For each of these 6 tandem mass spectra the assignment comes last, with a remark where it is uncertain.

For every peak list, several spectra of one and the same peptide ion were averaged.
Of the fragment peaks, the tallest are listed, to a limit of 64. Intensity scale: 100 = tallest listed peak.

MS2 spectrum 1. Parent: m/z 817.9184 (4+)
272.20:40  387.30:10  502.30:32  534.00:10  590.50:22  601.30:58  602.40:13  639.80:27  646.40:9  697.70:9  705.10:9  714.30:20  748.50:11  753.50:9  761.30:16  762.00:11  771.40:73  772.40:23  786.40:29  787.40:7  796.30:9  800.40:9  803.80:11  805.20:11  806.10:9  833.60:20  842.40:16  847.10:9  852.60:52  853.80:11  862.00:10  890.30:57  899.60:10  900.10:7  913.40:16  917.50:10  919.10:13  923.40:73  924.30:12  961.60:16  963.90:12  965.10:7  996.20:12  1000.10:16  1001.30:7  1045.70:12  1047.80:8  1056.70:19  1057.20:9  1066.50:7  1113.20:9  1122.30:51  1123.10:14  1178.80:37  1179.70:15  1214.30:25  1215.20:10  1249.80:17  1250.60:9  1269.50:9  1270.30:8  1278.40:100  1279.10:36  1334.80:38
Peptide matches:
* EREPELAQLLVDQIYENAMIAAGLVDDPR (firm)
Modifications: none | Matched intensity: 56%
Marked peaks: 272.20 [y2], 387.30 [y3], 502.30 [y4], 534.00 [b9^2], 590.50 [b10^2], 601.30 [y5], 602.40 [y5 iso1], 639.80 [b11^2], 697.70 [b12^2], 714.30 [y6], 771.40 [y7], 772.40 [y7 iso1], 842.40 [y8], 899.60 [b15^2], 913.40 [y9], 963.90 [b16^2], 996.20 [y18^2], 1045.70 [y19^2], 1047.80 [b18-H2O^2], 1056.70 [b18^2], 1066.50 [b9], 1113.20 [b19-H2O^2], 1122.30 [b19^2], 1178.80 [b20^2], 1214.30 [b21^2], 1249.80 [b22^2], 1278.40 [b23^2], 1334.80 [b24^2]

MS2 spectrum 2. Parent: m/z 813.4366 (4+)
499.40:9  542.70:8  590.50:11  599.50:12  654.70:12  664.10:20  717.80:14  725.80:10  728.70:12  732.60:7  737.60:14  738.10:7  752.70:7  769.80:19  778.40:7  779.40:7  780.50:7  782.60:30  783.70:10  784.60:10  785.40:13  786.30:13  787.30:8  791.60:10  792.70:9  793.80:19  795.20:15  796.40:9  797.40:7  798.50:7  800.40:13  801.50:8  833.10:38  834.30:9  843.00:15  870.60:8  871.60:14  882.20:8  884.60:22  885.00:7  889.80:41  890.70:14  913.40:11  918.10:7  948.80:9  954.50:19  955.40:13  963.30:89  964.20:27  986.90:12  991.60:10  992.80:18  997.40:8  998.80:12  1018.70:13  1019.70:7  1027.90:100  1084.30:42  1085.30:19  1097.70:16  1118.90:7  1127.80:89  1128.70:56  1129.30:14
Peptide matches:
* FKNPPVNSLSLEFLTEFVISLEKLENDK (good)
Modifications: none | Matched intensity: 46%
Marked peaks: 499.40 [b9^2], 542.70 [b10^2], 599.50 [b11^2], 664.10 [b12^2], 737.60 [b13^2], 780.50 [b7-NH3], 782.60 [y13^2], 833.10 [y14^2], 884.60 [b8], 889.80 [y15^2], 963.30 [y16^2], 997.40 [b9 or b26^3], 1027.90 [y17^2], 1084.30 [y18^2], 1127.80 [y19^2]

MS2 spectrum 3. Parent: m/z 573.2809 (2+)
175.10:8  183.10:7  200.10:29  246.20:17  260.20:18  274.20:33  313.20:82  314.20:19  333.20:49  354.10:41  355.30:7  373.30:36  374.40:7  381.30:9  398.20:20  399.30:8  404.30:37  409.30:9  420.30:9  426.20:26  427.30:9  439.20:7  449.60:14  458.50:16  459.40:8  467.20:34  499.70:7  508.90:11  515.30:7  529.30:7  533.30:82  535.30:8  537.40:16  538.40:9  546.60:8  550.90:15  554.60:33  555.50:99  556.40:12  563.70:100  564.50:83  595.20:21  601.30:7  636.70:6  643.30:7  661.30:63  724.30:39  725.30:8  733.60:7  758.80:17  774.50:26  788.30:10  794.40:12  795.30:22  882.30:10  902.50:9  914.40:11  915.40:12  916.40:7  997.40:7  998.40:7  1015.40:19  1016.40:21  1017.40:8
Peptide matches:
* ENQLQEASAR (firm)
Modifications: none | Matched intensity: 36%
Marked peaks: 175.10 [y1], 246.20 [y2], 333.20 [y3], 354.10 [b3-H2O], 404.30 [y4], 467.20 [b4-H2O], 508.90 [y9^2], 515.30 [y5-H2O], 533.30 [y5], 595.20 [b5-H2O], 643.30 [y6-H2O], 661.30 [y6], 724.30 [b6-H2O], 774.50 [y7], 795.30 [b7-H2O], 882.30 [b8-H2O], 902.50 [y8], 1016.40 [y9], 1017.40 [y9 iso1]

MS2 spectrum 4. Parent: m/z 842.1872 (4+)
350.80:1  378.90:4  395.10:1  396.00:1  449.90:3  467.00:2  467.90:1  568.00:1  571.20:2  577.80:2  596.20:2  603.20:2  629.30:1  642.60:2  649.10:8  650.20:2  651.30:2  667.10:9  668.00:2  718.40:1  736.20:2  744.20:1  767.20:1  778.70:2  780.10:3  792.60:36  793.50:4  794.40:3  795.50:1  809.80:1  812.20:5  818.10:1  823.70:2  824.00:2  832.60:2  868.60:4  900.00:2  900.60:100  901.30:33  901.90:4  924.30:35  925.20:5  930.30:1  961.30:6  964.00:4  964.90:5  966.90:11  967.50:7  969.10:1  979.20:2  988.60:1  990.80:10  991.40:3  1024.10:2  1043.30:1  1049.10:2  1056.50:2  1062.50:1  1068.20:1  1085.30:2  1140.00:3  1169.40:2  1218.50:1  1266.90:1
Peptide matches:
* EAPVAQAPAPPPGQKPAGDAAAGSGSGVLGRPVMEK (good)
Modifications: none | Matched intensity: 51%
Marked peaks: 603.20 [y5], 649.10 [b7-H2O], 650.20 [b7-H2O iso1], 667.10 [b7], 668.00 [b7 iso1], 812.20 [y26^3], 900.60 [y29^3], 924.30 [y30^3], 964.00 [y21^2], 966.90 [y31^3], 990.80 [y32^3]

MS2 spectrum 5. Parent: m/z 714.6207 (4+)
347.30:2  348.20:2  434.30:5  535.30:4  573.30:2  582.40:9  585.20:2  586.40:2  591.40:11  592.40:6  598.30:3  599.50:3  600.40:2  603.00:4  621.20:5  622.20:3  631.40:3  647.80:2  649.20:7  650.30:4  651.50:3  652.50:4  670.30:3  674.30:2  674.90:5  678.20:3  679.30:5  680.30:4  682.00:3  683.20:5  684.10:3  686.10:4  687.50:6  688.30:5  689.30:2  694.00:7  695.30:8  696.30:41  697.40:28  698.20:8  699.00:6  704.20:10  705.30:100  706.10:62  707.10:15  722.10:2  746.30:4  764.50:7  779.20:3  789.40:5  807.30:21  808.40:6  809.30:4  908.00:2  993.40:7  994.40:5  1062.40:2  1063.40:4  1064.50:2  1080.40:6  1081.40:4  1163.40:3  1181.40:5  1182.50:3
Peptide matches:
* AHNAVVTSAIFAPNPSLM(ox)LSLDVQSEK (tentative)
Marked peaks: 705.30 [y6]

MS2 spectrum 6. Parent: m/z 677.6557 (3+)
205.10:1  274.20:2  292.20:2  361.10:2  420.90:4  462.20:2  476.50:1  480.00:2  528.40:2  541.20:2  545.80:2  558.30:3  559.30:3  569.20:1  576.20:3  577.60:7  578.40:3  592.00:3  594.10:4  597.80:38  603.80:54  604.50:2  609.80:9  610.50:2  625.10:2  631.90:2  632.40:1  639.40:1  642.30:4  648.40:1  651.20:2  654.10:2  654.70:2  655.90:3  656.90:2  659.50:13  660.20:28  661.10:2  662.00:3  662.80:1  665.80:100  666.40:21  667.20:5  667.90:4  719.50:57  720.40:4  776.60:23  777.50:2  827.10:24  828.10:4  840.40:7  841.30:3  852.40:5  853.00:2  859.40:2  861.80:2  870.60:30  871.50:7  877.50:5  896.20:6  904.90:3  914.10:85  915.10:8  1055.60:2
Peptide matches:
* GFSSTNPSVVSQPASSDAHR (good)
Modifications: none | Matched intensity: 49%
Marked peaks: 420.90 [y8^2], 576.20 [b6-H2O], 594.10 [b6], 603.80 [y18-H2O^3], 609.80 [y18^3], 662.00 [y13-H2O^2], 719.50 [y14^2], 776.60 [y15^2], 827.10 [y16^2], 840.40 [y8], 841.30 [y8 iso1], 870.60 [y17^2], 877.50 [b9], 914.10 [y18^2]

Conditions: Biological source: Rattus norvegicus. The experiment used CID for fragmentation. Low-resolution MS/MS; allow 0.5 m/z on fragment masses.